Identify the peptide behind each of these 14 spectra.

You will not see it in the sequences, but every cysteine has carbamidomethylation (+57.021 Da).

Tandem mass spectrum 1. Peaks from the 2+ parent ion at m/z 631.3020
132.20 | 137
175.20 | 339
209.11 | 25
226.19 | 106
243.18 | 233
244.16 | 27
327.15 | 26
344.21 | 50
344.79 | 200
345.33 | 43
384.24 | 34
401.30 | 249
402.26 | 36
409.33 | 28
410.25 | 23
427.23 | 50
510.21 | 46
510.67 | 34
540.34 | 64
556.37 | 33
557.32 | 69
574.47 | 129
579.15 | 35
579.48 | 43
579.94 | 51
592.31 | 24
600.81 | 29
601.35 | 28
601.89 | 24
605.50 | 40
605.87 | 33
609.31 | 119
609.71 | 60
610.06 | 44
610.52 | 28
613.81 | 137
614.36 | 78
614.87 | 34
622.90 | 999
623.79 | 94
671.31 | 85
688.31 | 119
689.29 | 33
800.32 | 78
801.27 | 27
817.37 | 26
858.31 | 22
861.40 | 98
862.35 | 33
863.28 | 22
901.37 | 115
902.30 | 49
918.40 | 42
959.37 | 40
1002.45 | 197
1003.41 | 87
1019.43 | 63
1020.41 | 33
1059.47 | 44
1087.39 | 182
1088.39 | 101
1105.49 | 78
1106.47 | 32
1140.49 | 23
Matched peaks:
- y1, 175.20
- b2-NH3, 226.19
- b2, 243.18
- b3-NH3, 327.15
- b3, 344.21
- y5^2, 344.79
- y3-NH3, 384.24
- y3, 401.30
- y3 13C, 402.26
- y6^2, 409.33
- b4-H2O, 427.23
- y8^2, 510.21
- y4-NH3, 540.34
- b5-H2O, 556.37
- y9^2 or b5, 574.47
- y5-NH3, 671.31
- y5 or b6-NH3, 688.31
- y6-NH3, 800.32
- y6-NH3 13C, 801.27
- y6, 817.37
- b7, 861.40
- b7 13C, 862.35
- y7-NH3, 901.37
- y7-NH3 13C, 902.30
- y7, 918.40
- y8-NH3, 1002.45
- y8-NH3 13C, 1003.41
- y8, 1019.43
- y8 13C, 1020.41
- a9, 1059.47
- b9, 1087.39
- b9 13C, 1088.39
Sequence: NQTTEMRPER - 99%
Mods: none
Species: Homo sapiens

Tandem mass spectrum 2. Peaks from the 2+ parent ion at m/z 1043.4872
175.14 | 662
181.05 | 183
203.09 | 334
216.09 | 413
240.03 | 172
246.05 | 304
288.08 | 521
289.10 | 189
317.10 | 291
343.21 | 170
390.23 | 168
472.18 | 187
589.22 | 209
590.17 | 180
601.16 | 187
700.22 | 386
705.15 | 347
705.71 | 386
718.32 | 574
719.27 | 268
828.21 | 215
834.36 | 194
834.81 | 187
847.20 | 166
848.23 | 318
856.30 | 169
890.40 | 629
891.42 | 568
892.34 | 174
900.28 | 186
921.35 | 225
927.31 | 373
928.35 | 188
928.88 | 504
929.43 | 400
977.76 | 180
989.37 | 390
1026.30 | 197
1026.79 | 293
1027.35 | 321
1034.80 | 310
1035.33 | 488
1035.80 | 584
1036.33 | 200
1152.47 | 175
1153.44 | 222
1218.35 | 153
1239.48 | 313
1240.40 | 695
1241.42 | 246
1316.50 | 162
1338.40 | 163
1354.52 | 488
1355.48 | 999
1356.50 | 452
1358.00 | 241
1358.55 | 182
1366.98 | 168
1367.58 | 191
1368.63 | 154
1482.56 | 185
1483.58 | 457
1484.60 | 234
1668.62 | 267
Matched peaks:
- y1, 175.14
- y7, 847.20
- y15-H2O^2, 921.35
- b8-H2O, 929.43
- precursor-H2O^2, 1034.80
- precursor-NH3^2, 1035.33
- b10, 1239.48
- b11, 1338.40
- y11, 1354.52
Sequence: ILSDM[Oxidation]RSQYEVMAEQNR - 90%
Mods: oxidation on M5
Species: Homo sapiens

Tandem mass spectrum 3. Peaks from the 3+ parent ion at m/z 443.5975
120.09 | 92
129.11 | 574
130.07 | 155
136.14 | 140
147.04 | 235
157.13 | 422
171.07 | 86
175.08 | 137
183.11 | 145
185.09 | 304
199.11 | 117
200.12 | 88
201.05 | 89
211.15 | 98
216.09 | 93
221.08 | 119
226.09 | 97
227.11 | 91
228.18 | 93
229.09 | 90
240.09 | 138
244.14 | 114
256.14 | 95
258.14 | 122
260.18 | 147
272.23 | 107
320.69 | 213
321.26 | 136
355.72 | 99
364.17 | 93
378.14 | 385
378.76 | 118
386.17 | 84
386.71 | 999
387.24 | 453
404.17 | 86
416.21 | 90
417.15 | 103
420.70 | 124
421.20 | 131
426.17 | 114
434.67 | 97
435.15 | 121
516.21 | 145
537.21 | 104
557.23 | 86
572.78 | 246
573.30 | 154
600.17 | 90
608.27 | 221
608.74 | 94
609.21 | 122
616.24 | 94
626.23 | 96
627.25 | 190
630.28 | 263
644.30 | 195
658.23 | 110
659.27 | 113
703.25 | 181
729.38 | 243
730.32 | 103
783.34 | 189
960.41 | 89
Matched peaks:
- y1-H2O, 129.11
- y1, 147.04
- a2, 157.13
- b2, 185.09
- a3, 228.18
- b3, 256.14
- y2-H2O, 258.14
- y3-H2O, 386.17
- y3-NH3, 387.24
- y3, 404.17
- y7^2, 416.21
- y9^2, 537.21
- y10^2, 572.78
- y11^2 or b6-H2O, 608.27
- b6, 626.23
- y6, 703.25
- y8, 960.41
Sequence: LAALEKAEVKEK - 99%
Mods: none
Species: Homo sapiens

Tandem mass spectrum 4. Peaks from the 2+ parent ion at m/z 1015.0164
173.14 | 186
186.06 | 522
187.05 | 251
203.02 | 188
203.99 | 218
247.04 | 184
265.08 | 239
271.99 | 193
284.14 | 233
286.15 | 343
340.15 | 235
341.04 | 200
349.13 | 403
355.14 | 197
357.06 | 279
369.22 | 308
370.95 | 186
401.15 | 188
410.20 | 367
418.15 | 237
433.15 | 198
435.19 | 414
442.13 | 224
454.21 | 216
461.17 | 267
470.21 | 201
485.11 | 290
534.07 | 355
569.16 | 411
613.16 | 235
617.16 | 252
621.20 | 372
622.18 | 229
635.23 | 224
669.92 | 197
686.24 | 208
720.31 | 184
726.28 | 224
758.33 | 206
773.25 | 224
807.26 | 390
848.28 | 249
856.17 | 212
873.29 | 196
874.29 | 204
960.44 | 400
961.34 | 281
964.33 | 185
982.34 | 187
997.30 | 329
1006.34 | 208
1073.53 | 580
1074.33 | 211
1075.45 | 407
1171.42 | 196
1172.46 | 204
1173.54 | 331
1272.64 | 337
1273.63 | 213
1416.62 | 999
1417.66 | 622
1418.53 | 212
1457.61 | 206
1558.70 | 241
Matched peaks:
- b2-H2O, 247.04
- b2, 265.08
- y3-NH3, 418.15
- y3, 435.19
- b4, 485.11
- y4, 534.07
- b5, 613.16
- y5, 621.20
- y6, 720.31
- y7, 848.28
- y10, 1075.45
- y13, 1416.62
- y13 13C, 1417.66
Sequence: YTYGKPMLGAVQVSVCQK - 99%
Mods: only the fixed ones
Species: Homo sapiens

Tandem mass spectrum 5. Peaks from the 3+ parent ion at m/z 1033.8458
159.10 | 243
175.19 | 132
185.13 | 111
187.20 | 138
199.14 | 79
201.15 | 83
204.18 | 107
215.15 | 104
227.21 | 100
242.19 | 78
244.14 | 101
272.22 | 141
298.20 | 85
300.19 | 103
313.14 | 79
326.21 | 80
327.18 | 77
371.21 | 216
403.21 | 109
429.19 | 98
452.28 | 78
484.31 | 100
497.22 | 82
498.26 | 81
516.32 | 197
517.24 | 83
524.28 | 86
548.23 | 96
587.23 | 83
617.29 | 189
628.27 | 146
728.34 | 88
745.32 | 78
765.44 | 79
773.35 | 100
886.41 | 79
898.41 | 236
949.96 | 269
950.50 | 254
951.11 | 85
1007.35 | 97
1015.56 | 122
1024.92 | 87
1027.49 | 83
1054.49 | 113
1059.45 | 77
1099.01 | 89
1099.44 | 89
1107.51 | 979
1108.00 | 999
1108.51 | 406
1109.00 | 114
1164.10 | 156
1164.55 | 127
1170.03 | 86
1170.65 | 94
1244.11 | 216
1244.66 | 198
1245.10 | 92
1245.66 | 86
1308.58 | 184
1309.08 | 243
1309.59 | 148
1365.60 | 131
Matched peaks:
- immonium W, 159.10
- y1, 175.19
- b2, 185.13
- b3, 371.21
- b4, 484.31
- y4, 516.32
- y4 13C, 517.24
- b6, 773.35
- b7, 886.41
- y18^2, 949.96
- y19^2 or y9-NH3, 1015.56
- y20^2, 1059.45
- y21^2, 1108.00
- y22^2, 1164.10
- y23^2, 1244.11
- y24^2, 1309.08
- y25^2, 1365.60
Sequence: AIWIECLPSMPSPAGSQELSSRGEEIVR - 90%
Mods: only the fixed ones
Species: Homo sapiens

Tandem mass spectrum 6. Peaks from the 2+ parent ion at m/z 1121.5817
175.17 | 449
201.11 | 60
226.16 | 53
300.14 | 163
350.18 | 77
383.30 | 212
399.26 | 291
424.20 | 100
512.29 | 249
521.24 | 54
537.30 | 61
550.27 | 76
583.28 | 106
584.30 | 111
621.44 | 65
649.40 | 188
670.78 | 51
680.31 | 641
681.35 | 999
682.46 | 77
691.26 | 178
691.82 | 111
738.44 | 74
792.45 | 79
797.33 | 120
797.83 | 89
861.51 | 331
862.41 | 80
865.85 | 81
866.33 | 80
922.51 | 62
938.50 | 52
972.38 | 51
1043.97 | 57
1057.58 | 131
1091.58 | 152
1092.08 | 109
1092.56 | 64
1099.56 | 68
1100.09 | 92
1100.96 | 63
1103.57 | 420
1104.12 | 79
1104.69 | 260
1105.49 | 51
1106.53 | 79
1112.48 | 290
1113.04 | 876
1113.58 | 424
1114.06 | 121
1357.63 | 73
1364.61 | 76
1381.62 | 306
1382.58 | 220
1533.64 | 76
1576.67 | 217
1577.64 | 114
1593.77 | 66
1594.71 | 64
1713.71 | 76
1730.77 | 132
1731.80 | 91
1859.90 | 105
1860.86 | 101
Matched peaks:
- y1, 175.17
- b2, 201.11
- b3, 300.14
- y3, 383.30
- b4, 399.26
- y4 or b5, 512.29
- a6, 621.44
- b6, 649.40
- y12^2, 691.26
- y6, 738.44
- y14^2, 797.33
- b8, 861.51
- b8 13C, 862.41
- y15^2 or b16^2, 865.85
- y16^2, 922.51
- y8, 938.50
- precursor-H2O^2, 1113.04
- y12-NH3, 1364.61
- y12, 1381.62
- y12 13C, 1382.58
- y14-NH3, 1576.67
- y14-NH3 13C, 1577.64
- y14, 1593.77
- y14 13C, 1594.71
- y15-NH3, 1713.71
- y15, 1730.77
- y15 13C, 1731.80
- b17, 1859.90
- b17 13C, 1860.86
Sequence: SIVVIHPDTGRELSPEEAHR - 99%
Mods: none
Species: Homo sapiens

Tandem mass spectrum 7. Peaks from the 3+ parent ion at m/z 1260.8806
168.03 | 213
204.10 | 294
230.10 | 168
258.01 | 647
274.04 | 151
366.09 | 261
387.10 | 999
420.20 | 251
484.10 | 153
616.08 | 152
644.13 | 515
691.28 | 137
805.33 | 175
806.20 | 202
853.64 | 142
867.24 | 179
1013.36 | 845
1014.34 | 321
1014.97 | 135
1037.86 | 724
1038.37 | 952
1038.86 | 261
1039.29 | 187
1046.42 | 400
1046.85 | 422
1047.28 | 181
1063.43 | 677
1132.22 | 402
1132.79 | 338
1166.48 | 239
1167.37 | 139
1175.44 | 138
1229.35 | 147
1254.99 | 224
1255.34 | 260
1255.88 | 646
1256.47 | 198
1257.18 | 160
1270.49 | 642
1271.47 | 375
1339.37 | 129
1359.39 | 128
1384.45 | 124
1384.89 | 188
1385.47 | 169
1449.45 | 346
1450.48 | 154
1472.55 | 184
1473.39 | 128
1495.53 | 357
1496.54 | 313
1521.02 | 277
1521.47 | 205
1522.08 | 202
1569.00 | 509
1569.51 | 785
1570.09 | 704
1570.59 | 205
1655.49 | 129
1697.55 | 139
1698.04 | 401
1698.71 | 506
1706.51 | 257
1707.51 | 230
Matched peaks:
- a2, 230.10
- b2, 258.01
- b3, 387.10
- b4, 484.10
- b5, 644.13
- y5, 691.28
- y21^3 or b14^2, 853.64
- y8, 1013.36
- y8 13C, 1014.34
- y17^2, 1038.37
- y26^3, 1046.85
- b9 or b18^2, 1063.43
- y28^3, 1132.22
- y19^2, 1166.48
- y29^3, 1175.44
- precursor-H2O^3, 1254.99
- b21^2, 1255.88
- y10, 1270.49
- y10 13C, 1271.47
- y22^2, 1359.39
- b23^2, 1384.89
- b12, 1449.45
- b12 13C, 1450.48
- y24^2 or b25-H2O^2, 1472.55
- y12, 1495.53
- y12 13C, 1496.54
- y25^2, 1521.02
- y26^2, 1569.51
- y13, 1655.49
- y28^2, 1698.04
- b14, 1706.51
- b14 13C, 1707.51
Sequence: CPEPCPPPKCPEPCPPPKCPQPCPPQQCQQK - 90%
Mods: only the fixed ones

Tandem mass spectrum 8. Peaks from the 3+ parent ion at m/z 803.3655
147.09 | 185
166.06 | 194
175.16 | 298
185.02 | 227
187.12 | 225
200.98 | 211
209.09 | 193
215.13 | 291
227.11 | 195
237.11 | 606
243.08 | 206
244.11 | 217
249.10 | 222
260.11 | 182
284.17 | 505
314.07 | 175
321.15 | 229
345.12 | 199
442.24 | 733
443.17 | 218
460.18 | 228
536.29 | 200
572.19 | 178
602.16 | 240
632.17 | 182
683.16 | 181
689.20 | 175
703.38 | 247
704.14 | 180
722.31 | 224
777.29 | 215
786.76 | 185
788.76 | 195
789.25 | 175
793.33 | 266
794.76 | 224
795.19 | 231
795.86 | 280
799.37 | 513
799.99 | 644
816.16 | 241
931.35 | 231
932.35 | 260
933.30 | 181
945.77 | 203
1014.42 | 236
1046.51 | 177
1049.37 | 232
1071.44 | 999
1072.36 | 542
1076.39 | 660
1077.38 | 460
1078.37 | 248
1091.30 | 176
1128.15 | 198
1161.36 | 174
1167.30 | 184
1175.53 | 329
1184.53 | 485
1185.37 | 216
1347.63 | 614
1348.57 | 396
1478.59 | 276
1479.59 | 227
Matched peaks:
- y1, 147.09
- y3, 345.12
- y4, 442.24
- y4 13C, 443.17
- y5, 602.16
- y6, 703.38
- y7-NH3, 799.37
- y7, 816.16
- y8, 931.35
- y17^2, 945.77
- y19^2, 1046.51
- y9, 1091.30
Sequence: GVCSDWRGATGGLCDLTCPPTK - 99%
Mods: only the fixed ones
Species: Homo sapiens

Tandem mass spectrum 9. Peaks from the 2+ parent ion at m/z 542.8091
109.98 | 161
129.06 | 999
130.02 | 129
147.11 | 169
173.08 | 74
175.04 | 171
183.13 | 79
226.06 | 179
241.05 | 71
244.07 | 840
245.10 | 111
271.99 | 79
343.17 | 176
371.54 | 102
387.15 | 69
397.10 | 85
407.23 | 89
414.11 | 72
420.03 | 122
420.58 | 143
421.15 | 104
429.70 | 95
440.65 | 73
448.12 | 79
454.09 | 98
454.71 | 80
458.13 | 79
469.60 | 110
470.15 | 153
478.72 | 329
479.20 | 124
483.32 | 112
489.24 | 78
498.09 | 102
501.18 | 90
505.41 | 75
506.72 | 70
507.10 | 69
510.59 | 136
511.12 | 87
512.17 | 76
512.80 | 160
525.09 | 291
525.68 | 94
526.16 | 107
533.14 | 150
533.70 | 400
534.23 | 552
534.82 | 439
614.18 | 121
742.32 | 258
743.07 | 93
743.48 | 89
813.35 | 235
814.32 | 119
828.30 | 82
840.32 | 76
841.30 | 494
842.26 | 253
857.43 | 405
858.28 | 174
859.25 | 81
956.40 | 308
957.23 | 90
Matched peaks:
- y1-H2O, 129.06
- y1, 147.11
- y2-H2O, 226.06
- y2, 244.07
- y3, 343.17
- b4-NH3, 454.09
- y4, 458.13
- y8^2, 478.72
- precursor-H2O^2, 534.23
- y5, 614.18
- b6, 742.32
- a7, 813.35
- y7-NH3, 840.32
- b7, 841.30
- b7 13C, 842.26
- y7, 857.43
- y7 13C, 858.28
- y8, 956.40
- y8 13C, 957.23
Sequence: KVNERDVPK - 99%
Mods: none
Species: Homo sapiens

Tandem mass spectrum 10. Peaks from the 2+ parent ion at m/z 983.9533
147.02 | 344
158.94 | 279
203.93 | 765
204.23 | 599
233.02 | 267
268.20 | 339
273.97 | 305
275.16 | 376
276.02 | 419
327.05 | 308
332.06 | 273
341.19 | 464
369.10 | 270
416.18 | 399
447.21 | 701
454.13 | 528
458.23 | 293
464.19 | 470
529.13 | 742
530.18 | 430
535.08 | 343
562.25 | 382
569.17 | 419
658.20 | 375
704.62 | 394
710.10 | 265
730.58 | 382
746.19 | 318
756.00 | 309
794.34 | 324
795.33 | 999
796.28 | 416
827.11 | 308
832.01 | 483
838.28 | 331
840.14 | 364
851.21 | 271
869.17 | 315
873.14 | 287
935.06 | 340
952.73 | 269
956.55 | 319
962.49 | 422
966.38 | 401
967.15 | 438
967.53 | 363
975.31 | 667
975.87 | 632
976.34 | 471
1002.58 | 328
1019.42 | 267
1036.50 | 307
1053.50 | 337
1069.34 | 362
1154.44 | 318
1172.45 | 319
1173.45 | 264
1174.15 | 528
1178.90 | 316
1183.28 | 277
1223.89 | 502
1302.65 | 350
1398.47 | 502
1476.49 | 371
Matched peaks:
- y1, 147.02
- a3, 276.02
- y4, 464.19
- y5, 535.08
- b5, 569.17
- b7-H2O, 794.34
- y7, 795.33
- y7 13C, 796.28
- precursor-H2O^2, 975.31
- b10, 1172.45
- b10 13C, 1173.45
- y12, 1398.47
Sequence: MATHQKDCSLPYATESK - 90%
Mods: only the fixed ones
Species: Homo sapiens

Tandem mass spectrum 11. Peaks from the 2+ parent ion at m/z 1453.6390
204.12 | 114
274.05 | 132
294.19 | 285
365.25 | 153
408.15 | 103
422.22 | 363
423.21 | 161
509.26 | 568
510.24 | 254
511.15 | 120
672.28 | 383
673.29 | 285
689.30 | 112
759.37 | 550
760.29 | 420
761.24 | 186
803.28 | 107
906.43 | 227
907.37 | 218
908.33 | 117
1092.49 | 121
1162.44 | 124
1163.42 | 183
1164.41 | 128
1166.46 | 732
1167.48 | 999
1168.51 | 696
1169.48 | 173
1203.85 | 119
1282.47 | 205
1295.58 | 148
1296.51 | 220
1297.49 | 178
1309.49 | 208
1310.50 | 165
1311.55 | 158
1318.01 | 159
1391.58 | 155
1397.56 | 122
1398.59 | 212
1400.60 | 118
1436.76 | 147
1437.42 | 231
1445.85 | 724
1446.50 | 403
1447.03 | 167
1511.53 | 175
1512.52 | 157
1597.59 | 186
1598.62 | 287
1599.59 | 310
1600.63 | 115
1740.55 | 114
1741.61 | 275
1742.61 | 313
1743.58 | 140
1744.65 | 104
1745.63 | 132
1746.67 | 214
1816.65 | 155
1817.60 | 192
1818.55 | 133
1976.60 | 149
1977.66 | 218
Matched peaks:
- b2, 274.05
- y2, 294.19
- y3, 365.25
- y4, 422.22
- y5, 509.26
- y5 13C, 510.24
- y6, 672.28
- b7, 689.30
- y7, 759.37
- b8, 803.28
- y8, 906.43
- b11, 1162.44
- y10, 1166.46
- y11, 1295.58
- b12, 1309.49
- b12 13C, 1310.50
- y25^2, 1397.56
- y14, 1597.59
Sequence: LCAGTGENKCAFSSQEPYFSYSGAFK - 99%
Mods: only the fixed ones
Species: Homo sapiens

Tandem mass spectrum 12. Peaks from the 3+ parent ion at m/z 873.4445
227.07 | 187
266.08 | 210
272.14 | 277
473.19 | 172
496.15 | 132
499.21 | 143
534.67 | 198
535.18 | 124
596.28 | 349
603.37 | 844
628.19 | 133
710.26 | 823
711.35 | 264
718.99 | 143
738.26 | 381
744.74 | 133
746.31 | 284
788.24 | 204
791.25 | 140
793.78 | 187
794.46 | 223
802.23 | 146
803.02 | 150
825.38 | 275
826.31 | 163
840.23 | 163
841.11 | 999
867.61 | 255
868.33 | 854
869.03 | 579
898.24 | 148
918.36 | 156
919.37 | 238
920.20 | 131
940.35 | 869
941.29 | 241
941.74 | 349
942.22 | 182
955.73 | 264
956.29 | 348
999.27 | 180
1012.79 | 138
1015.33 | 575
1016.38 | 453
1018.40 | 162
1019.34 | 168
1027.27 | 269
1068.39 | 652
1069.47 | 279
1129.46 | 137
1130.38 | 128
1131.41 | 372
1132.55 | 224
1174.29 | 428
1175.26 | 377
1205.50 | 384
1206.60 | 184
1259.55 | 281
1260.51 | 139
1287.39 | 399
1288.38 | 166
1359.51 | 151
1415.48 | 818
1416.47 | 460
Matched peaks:
- y4, 473.19
- y7, 746.31
- b13^2 or y21^3, 802.23
- precursor-H2O^3, 867.61
- y9, 918.36
- b7, 919.37
- b7 13C, 920.20
- y10, 1015.33
- y10 13C, 1016.38
- b8, 1018.40
- y11, 1129.46
- b9, 1131.41
- b9 13C, 1132.55
- b10, 1259.55
- b10 13C, 1260.51
- y13, 1359.51
Sequence: TLQQRYEVLKTENPGDASDLQGR - 99%
Mods: none
Species: Homo sapiens

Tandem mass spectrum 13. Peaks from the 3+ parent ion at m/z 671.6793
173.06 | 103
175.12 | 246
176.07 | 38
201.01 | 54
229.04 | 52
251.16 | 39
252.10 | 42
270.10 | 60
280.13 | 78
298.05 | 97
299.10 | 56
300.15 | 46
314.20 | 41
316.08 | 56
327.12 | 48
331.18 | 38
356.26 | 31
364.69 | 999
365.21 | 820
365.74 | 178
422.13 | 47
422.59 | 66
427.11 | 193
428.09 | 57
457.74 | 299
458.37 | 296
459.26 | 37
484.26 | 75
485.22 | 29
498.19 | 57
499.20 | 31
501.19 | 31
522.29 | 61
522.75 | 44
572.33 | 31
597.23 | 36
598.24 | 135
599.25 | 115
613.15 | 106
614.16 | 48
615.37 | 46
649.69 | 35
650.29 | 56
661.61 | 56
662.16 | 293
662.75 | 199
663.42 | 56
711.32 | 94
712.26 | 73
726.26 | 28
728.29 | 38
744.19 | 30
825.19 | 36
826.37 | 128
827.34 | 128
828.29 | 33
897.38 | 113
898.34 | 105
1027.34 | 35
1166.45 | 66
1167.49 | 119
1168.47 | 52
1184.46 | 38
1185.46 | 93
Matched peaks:
- y7^2, 364.69
- b10^2, 458.37
- y6-NH3, 597.23
- y7-NH3, 711.32
- y7, 728.29
- b9-H2O or b18^2, 826.37
- b10-H2O, 897.38
Sequence: [Acetyl]-SQAAKASASATVAVNPGPDTK - 85%
Mods: acetylation on the N-terminus
Species: Homo sapiens

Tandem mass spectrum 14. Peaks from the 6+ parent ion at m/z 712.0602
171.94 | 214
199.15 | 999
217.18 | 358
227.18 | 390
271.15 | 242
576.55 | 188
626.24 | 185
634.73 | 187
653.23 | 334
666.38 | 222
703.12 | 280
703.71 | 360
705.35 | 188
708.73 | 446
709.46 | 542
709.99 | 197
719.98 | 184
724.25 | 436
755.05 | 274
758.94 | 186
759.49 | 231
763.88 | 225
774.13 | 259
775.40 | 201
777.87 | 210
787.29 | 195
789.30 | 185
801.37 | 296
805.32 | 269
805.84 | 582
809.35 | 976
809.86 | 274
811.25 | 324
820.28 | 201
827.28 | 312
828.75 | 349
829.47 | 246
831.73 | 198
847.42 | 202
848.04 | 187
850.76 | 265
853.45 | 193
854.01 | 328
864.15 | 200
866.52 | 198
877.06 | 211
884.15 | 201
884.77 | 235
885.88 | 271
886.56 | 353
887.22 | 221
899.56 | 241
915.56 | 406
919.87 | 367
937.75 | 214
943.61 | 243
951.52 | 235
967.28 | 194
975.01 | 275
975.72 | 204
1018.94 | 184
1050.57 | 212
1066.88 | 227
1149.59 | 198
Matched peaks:
- a2, 199.15
- b2, 227.18
- y6, 653.23
- y14^2, 703.71
- y7, 724.25
- b14^2, 787.29
- y8-H2O, 805.32
- b24^3, 877.06
- y18^2, 919.87
- y10, 951.52
- y11, 1050.57
- y21^2, 1066.88
- y12, 1149.59
Sequence: LLGNVLVCVLAHHFGKEFTPPVQAAYQKVVAGVANALAHK - 90%
Mods: only the fixed ones
Species: Homo sapiens

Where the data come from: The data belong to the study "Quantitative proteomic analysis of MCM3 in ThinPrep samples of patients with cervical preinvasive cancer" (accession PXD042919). Sample: Homo sapiens. Pilot clinical proteomics study testing whether proteins measured in residual ThinPrep cervical cytology samples (notably MCM3 and EVPL) can discriminate women with no lesion (NILM), ASC-US and low-grade lesion or worse (≥LSIL). These runs are the label-free DDA shotgun analyses of individual patient ThinPrep samples, measured in monthly batches on two Orbitrap instruments; targeted PRM was used for quantification. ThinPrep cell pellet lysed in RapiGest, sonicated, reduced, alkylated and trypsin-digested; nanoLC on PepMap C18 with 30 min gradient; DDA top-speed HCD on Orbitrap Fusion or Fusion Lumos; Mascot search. Proteins were subjected to digestion with trypsin. MS2 resolution: low (0.5 m/z tolerance).